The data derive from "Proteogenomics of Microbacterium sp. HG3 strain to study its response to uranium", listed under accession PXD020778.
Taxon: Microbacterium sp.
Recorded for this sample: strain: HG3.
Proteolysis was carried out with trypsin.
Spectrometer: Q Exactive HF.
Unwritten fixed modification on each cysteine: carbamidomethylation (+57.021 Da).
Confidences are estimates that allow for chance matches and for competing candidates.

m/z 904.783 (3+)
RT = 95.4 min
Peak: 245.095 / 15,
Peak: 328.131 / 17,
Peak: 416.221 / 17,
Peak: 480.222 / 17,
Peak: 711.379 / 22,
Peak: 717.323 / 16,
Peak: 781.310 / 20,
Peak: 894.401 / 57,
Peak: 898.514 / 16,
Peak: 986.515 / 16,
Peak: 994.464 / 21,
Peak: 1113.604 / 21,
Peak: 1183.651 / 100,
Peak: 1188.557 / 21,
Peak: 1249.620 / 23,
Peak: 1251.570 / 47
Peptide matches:
1. ADGIAGHSVGEIAALVGSNVIDADTGM[Oxidation]R (0.60)
Labelled peaks:
m/z 480.222: y4
m/z 717.323: y7-CH4SO
m/z 781.310: y7
m/z 894.401: y8
m/z 994.464: b11
m/z 1249.620: b14
m/z 1251.570: y12